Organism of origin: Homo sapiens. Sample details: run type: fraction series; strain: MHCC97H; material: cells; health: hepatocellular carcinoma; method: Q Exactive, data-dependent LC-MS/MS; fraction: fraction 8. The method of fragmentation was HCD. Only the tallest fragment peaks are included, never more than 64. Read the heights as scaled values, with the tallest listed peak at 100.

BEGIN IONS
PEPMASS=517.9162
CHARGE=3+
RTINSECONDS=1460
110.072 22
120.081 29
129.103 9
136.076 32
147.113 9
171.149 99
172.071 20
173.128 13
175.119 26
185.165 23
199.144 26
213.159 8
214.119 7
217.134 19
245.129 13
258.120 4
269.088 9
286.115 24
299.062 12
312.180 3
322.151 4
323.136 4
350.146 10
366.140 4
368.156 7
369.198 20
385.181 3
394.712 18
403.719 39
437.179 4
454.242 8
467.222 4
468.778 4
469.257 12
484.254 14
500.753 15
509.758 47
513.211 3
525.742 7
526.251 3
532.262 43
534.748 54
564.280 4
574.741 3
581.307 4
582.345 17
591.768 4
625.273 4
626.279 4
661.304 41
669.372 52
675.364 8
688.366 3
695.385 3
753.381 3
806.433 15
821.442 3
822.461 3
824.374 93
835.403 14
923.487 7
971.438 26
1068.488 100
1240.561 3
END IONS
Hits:
- VVNGNPFYEYGHR (very strong)
Chemical formula: C71H98N20O20 | Theoretical neutral mass: 1550.7266 Da | Mass error: +0.1 ppm | Observed mass: 1550.727 Da
Fragment matches:
175.119  y1+ +R
312.180  y2+ +H
369.198  y3+ +G
532.262  y4+ +Y
661.304  y5+ +E
824.374  y6+ +Y
971.438  y7+ +F
1068.488  y8+ +P
534.748  y8++
591.768  y9++ +N
199.144  b2+ +VV
484.254  b5+ +NGN
581.307  b6+ +P
1240.561  b11+
258.120  y4-NH3++
322.151  y5-H2O++
525.742  y8-H2O++
467.222  b5-NH3+
564.280  b6-NH3+
171.149  a2+
172.071  int. NG
214.119  int. VN
217.134  int. PF-CO
245.129  int. PF
286.115  int. NGN
385.181  int. VNGN
110.072  imm(H)
120.081  imm(F)
136.076  imm(Y)